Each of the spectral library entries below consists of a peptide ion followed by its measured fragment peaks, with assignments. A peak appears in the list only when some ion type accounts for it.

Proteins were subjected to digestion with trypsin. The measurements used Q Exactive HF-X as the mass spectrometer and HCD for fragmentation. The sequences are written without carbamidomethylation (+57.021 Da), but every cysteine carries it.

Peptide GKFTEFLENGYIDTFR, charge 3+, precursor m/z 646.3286
102.057 16 Imm-E
120.083 38 Imm-F
136.077 62 Imm-Y
172.074 6 NG internal
175.121 15 y_1
186.126 15 b_2
201.126 5 ID-CO internal
215.142 5 LE-CO internal
221.132 4 FT-CO internal
226.085 6 EN-H2O internal
229.122 5 ID internal
233.168 9 FL-CO internal
243.137 8 LE internal
244.096 4 EN internal
249.126 7 FT internal
261.163 6 FL internal
283.107 6 ENG-H2O internal
301.117 5 ENG internal
322.191 8 y_2
326.181 5 y_5++
333.195 5 b_3
335.139 5 NGY internal
360.159 4 FTE-H2O internal
378.170 7 FTE internal
390.209 4 EFL internal
423.240 41 y_3
520.257 5 y_4-H2O
521.246 4 y_4-NH3
525.244 4 FTEF internal
538.268 94 y_4
563.290 10 b_5
651.354 100 y_5
692.347 5 b_6-H2O
710.362 20 b_6
814.420 22 y_6
823.445 12 b_7
871.442 29 y_7
952.489 8 b_8
985.489 24 y_8
1097.507 8 y_9-NH3
1114.534 9 y_9
1123.558 10 b_10
1269.592 4 b_11-NH3
1286.618 4 b_11
How sure: high

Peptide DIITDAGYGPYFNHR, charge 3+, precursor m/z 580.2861
110.073 6 Imm-H
120.083 9 Imm-F
136.078 15 Imm-Y
175.121 7 y_1
187.074 3 DA internal
187.147 14 IT-CO internal
197.131 3 IT-H2O internal
201.126 100 a_2
215.142 12 IT internal
217.085 9 TD internal
229.121 32 b_2
244.096 4 DAG internal
288.121 3 TDA internal
312.183 3 y_2
330.171 5 ITD internal
342.210 3 b_3
345.144 6 TDAG internal
417.214 9 y_6++
426.228 11 y_3
445.723 10 y_7++
527.256 5 y_8++
555.767 7 y_9++
573.296 8 y_4
591.286 9 y_10++
648.798 5 y_11++
699.324 10 y_12++
736.362 4 y_5
755.866 6 y_13++
833.418 22 y_6
890.437 37 y_7
1053.504 7 y_8
1110.528 11 y_9
1181.573 3 y_10
1296.597 4 y_11
How sure: high